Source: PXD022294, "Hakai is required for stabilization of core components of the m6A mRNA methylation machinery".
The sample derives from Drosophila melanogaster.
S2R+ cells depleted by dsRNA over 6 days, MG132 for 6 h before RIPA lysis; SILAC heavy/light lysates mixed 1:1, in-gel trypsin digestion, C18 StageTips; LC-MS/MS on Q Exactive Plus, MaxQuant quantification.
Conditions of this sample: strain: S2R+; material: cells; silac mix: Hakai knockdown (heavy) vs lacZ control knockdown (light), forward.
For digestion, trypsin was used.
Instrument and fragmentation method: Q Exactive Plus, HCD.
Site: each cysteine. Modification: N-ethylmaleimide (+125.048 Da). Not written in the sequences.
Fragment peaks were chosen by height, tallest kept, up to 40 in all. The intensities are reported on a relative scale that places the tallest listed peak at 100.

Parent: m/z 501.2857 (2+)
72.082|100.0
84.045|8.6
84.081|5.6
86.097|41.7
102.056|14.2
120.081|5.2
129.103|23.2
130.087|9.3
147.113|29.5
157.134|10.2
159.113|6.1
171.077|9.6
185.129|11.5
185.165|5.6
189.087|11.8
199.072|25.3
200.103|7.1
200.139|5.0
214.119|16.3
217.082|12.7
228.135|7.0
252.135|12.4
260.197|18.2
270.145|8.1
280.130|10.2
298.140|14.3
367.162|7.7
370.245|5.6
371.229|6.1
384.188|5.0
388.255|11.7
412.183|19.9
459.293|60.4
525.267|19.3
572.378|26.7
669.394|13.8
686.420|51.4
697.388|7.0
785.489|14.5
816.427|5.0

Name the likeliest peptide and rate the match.
ESVNLAQIK
Conf.: very high

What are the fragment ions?
72.08 is immonium V; 84.05 is immonium E-H2O; 84.08 is immonium K-NH3; 86.10 is immonium L/I; 102.06 is a1; 129.10 is y1-H2O; 130.09 is y1-NH3; 147.11 is y1; 157.13 is int LA-CO; 185.13 is int LA; 189.09 is a2; 199.07 is b2-H2O; 200.10 is int AQ; 200.14 is int NL-CO; 214.12 is int VN; 217.08 is b2; 228.14 is int NL; 260.20 is y2; 298.14 is b3-H2O; 370.25 is y3-H2O; 371.23 is y3-NH3; 388.26 is y3; 412.18 is b4-H2O; 459.29 is y4; 525.27 is b5-H2O; 572.38 is y5; 669.39 is y6-NH3; 686.42 is y6; 785.49 is y7

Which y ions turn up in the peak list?
y1, y2, y3, y4, y5, y6 and y7.

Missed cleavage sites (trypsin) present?
No missed sites.